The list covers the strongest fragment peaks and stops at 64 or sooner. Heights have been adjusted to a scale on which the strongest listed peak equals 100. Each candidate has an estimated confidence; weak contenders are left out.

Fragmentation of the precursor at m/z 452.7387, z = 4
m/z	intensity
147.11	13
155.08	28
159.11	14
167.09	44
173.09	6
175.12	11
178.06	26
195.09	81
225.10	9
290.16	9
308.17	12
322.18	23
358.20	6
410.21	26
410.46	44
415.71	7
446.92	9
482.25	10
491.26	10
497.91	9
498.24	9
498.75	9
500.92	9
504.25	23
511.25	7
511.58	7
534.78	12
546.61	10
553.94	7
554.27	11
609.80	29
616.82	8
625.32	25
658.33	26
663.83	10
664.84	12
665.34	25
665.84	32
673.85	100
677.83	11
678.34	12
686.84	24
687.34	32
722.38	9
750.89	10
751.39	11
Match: LGHGPPPRHSEERGPGK, confident, 99%
Modified residues: none
Calculated mass: 1806.9238 Da
Mass error: +1.1 ppm
Share of listed intensity explained: 43%
Cleavages seen: 8 of 16
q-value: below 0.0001
From protein: Histidine-rich glycoprotein (hrg, A0A915VF08)
Protein's organism: Equus caballus
Neutral mass: 1806.926 Da
Residues the ladder does not order: L1-G2, P7-E11, E12-R13, G14-G16
What each peak is: 147.11 = y1 | 290.16 = b3-H2O | 308.17 = b3 | 322.18 = y6²⁺ | 358.20 = y4 | 410.21 = y15⁴⁺ | 410.46 = y15⁴⁺+i | 500.92 = y14³⁺ | 546.61 = y15³⁺ | 625.32 = y11²⁺ | 664.84 = y12-H2O²⁺ | 665.34 = y12-NH3²⁺ | 665.84 = y12-NH3²⁺+i | 673.85 = y12²⁺ | 722.38 = y13²⁺ | 750.89 = y14²⁺ | 751.39 = y14²⁺+i

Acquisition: Sample: Equus caballus. Plasma lysed in Na2CO3 with inhibitors, sonicated, urea/thiourea denatured, reduced (DTT), alkylated (iodoacetamide), Lys-C/trypsin digested, lipids precipitated with formic acid, desalted; processed in batches of 12; LC-MS/MS on Orbitrap (Exactive Plus / Exploris 480). The proteins had been digested by trypsin. The data were collected using HCD fragmentation.